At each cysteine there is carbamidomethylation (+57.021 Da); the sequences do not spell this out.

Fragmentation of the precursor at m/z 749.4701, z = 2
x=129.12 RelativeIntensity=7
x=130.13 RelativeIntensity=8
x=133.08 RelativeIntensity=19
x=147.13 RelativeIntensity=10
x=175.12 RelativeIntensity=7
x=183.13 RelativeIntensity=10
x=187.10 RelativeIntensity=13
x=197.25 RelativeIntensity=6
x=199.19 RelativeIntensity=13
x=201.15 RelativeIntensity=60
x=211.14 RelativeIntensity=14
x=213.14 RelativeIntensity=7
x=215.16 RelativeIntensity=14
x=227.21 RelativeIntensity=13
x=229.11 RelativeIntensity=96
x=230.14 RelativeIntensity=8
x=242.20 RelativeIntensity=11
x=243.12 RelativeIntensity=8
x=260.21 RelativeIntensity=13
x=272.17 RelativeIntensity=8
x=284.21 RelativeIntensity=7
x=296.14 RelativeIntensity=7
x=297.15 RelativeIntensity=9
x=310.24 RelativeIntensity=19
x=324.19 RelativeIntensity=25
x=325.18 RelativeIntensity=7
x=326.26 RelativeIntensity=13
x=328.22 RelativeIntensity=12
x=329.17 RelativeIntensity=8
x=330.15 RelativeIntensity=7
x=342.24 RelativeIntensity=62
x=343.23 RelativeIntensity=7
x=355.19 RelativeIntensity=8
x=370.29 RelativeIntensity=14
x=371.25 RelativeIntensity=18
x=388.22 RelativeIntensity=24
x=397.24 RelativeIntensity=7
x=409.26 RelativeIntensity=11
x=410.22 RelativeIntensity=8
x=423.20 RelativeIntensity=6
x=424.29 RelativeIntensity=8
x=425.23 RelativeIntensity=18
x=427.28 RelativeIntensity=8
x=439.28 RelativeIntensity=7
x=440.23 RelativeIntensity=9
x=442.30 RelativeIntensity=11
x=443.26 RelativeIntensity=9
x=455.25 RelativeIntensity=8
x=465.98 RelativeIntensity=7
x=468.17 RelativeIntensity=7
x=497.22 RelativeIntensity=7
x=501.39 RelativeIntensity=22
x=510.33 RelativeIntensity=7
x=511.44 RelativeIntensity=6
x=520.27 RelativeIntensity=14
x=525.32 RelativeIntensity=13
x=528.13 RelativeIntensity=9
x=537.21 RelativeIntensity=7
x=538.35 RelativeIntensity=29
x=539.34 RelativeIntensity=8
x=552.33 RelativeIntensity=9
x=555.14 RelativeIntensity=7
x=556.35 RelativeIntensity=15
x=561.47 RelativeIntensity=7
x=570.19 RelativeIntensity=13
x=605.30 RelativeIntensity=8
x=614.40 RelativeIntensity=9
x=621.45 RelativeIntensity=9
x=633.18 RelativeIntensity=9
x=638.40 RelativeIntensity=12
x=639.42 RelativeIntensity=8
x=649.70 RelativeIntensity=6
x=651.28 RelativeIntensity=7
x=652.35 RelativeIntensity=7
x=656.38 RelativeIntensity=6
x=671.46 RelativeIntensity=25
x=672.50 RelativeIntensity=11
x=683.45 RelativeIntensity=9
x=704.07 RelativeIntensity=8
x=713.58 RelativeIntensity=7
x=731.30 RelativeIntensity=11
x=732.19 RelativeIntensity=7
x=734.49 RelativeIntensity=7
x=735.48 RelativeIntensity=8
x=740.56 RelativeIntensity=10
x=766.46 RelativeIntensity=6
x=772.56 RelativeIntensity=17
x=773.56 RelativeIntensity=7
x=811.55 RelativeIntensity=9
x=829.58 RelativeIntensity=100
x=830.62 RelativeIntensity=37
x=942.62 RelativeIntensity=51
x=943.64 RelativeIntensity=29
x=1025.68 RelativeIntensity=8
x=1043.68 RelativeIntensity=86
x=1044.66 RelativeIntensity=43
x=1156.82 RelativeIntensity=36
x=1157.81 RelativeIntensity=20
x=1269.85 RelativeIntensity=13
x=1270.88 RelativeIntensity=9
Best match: EVLLTIGTGLLQLK [almost certain, 99%]
PTMs: none; Theoretical neutral mass: 1496.9178 Da; Mass error: +5.2 ppm; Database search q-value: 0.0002; Species: Trypanosoma brucei; Observed mass: 1496.926 Da; Order not fixed by the main ion series: E1-V2
Fragment assignments: y1 +K 147.13; y2 +L 260.21; y3 +Q 388.22; y4 +L 501.39; y5 +L 614.40; y6 +G 671.46; y7 +T 772.56; y8 +G 829.58; y9 +I 942.62; y10 +T 1043.68; y11 +L 1156.82; y12 +L 1269.85; b2 +EV 229.11; b3 +L 342.24; b4 +L 455.25; b5 +T 556.35; y1-18 129.12; y1-17 130.13; y2-18 242.20; y3-18 370.29; y3-17 371.25; y8-18 811.55; y10-18 1025.68; b2-18 211.14; b3-18 324.19; b5-18 538.35; a2 201.15; a4 427.28; precursor-18^2 740.56; y6 isotope 672.50; y7 isotope 773.56; y8 isotope 830.62; y9 isotope 943.64; y10 isotope 1044.66; y11 isotope 1157.81; y12 isotope 1270.88

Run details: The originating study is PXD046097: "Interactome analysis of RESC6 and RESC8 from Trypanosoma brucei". Origin (species): Trypanosoma brucei. The sample: strain: procyclic form 29-13; material: mitochondrial extract; extract: streptavidin pulldown of biotinylated proteins; genotype: RESC6-TurboID, RESC14 RNAi. Digestion enzyme: trypsin. Setup: Orbitrap Fusion Lumos, HCD. Expect fragment mass errors of up to 0.5 m/z.